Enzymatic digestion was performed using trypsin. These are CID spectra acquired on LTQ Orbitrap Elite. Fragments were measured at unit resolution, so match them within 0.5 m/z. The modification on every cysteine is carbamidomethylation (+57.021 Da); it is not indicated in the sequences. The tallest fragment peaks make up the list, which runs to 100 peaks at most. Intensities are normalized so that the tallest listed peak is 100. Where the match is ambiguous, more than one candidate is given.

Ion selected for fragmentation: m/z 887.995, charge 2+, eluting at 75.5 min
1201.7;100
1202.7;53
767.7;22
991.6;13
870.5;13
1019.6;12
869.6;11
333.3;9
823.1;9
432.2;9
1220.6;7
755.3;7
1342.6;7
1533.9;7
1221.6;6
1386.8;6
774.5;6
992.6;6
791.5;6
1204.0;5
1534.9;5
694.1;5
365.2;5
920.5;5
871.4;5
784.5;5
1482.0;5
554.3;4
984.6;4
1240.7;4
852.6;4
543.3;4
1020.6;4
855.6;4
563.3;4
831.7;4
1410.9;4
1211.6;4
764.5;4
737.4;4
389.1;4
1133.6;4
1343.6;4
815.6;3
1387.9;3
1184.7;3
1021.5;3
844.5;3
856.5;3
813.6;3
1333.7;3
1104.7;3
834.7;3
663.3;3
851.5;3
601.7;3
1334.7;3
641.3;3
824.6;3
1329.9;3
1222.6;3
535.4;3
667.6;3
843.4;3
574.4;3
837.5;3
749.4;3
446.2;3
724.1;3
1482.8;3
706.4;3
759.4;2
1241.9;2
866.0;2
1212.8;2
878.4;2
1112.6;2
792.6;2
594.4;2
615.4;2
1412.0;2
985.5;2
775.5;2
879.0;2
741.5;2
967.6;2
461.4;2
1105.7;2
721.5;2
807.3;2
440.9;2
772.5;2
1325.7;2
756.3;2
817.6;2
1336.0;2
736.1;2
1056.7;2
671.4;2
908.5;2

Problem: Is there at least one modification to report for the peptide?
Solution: No.

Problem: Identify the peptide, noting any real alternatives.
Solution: IQFGKPIAEQQGIAFK, 99%

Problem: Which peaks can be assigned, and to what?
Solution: {"y3": 365.2, "y5": 535.4, "y7": 791.5, "y8": 920.5, "y9": 991.6, "y10": 1104.7, "y11": 1201.7, "y12": 1329.9, "y13": 1386.8, "y14": 1533.9, "b5": 574.4, "b6": 671.4, "b7": 784.5, "b8": 855.6, "b9": 984.6, "b10": 1112.6, "b11": 1240.7, "b13": 1410.9, "b14": 1482.0, "y7-NH3": 774.5, "y11-NH3": 1184.7, "b8-H2O": 837.5, "b9-NH3": 967.6, "y14 2+ or b7-NH3": 767.7, "y7-NH3 13C": 775.5, "y7 13C": 792.6, "b9 13C": 985.5, "y9 13C": 992.6, "y10 13C": 1105.7, "y11 13C": 1202.7, "b11 13C": 1241.9, "y13 13C": 1387.9, "b13 13C": 1412.0, "b14 13C": 1482.8, "y14 13C": 1534.9}

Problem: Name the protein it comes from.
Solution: Acyl-CoA dehydrogenase (HNR31_001213, A0A7V9Z5I8), residues 269 to 284.

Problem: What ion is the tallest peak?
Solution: m/z 1201.7 is identified as y11, representing the last 11 residues (PIAEQQGIAFK), charge 1+.

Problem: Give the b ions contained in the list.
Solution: b5, b6, b7, b8, b9, b10, b11, b13 and b14.